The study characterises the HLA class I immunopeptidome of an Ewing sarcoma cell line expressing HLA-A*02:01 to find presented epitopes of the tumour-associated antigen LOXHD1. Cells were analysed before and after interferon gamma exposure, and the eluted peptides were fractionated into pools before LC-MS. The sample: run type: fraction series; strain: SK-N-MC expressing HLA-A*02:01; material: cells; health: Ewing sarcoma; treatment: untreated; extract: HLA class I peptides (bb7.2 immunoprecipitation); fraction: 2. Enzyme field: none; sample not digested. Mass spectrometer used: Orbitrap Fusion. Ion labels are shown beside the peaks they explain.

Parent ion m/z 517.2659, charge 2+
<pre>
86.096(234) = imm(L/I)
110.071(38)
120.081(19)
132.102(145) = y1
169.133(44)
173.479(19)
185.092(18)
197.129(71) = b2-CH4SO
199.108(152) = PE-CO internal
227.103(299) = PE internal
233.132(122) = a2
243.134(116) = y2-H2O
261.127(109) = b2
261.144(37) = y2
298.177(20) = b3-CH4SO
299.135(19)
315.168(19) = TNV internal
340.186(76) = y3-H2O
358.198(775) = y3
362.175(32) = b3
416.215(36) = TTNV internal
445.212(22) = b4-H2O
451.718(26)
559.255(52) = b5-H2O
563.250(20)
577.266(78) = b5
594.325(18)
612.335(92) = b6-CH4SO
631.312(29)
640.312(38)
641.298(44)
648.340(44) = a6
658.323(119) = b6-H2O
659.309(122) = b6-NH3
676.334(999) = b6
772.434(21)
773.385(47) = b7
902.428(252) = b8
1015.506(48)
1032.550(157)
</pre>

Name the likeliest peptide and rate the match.
M[Oxidation]LTTNVPEI (prob. 99%)

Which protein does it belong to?
ATP-dependent RNA helicase DHX8 (DHX8, Q14562), residues 912 to 920.